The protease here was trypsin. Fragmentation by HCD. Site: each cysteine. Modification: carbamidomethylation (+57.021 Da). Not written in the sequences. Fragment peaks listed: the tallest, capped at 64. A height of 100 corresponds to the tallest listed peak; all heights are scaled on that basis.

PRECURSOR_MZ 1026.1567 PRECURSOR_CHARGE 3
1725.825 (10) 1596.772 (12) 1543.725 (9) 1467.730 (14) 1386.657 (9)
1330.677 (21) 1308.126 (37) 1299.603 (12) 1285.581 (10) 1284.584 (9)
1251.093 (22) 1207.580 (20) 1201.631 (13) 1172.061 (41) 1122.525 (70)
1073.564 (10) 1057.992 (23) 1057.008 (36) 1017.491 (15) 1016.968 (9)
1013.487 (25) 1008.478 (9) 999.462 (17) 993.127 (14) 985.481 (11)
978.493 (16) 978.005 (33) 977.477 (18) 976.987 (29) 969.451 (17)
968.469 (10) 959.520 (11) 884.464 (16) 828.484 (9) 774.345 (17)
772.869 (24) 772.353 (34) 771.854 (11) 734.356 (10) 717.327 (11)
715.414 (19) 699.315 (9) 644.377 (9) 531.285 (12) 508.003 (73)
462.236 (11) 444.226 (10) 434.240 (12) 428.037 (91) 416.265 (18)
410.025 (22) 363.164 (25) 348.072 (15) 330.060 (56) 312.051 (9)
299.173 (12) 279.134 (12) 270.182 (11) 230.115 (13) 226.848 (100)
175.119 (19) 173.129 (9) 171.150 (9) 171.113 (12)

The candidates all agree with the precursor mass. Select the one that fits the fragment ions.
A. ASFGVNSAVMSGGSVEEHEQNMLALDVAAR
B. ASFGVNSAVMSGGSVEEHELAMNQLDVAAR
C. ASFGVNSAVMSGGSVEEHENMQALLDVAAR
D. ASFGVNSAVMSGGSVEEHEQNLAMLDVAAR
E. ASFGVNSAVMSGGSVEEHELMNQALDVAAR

ASFGVNSAVMSGGSVEEHEQNMLALDVAAR (A). Matched b and y ions: 23 for A, 19 for B, 20 for C, 21 for D and 20 for E.

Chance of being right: 99%
Ion assignments: 175.119 [y1], 363.164 [b4], 416.265 [y4], 434.240 [a5], 444.226 [b5-H2O], 462.236 [b5], 531.285 [y5], 644.377 [y6], 715.414 [y7], 717.327 [b8-NH3], 734.356 [b8], 828.484 [y8], 959.520 [y9], 1013.487 [y19++], 1057.008 [y20++], 1073.564 [y10], 1122.525 [y21++], 1172.061 [y22++], 1201.631 [y11], 1207.580 [y23++], 1251.093 [y24++], 1299.603 [y25-NH3++], 1308.126 [y25++], 1330.677 [y12], 1467.730 [y13], 1596.772 [y14], 1725.825 [y15]